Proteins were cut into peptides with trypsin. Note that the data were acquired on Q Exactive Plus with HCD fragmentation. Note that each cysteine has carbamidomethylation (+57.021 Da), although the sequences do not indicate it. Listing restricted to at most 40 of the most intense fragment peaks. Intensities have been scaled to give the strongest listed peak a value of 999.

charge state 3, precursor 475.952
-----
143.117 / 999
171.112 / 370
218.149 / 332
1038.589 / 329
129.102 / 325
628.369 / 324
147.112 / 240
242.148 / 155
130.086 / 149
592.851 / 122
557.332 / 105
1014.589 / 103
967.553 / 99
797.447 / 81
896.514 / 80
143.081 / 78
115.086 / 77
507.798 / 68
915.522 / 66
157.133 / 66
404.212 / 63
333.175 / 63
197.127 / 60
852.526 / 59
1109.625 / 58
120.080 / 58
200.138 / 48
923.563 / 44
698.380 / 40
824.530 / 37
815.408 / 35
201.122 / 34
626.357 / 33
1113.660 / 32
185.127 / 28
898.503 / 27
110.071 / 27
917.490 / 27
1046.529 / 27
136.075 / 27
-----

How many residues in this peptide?
Residue count: 14.

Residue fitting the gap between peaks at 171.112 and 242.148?
The separation is 71.036, consistent with alanine (A) at residue mass 71.037.

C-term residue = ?
K = lysine.

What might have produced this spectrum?
AVAAVVERLLADAK (99%)

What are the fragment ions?
143.117,a2
171.112,b2
218.149,y2
129.102,y1-H2O
628.369,y12 2+
147.112,y1
242.148,b3
130.086,y1-NH3
592.851,y11 2+
557.332,y10 2+
1014.589,y9
143.081,internal AA
115.086,internal AA-CO
507.798,y9 2+
915.522,y8
157.133,internal LA-CO
404.212,y4
333.175,y3
200.138,y2-H2O
201.122,y2-NH3
1113.660,y10
185.127,internal LA

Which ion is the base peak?
It is a2 at m/z 143.117: the first 2 residues (AV), charge 1+, minus CO.

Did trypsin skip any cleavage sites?
The missed-cleavage count is 1, with no cut after R8.

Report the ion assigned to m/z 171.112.
m/z 171.112, ion b2, the first 2 residues (AV), charge 1+.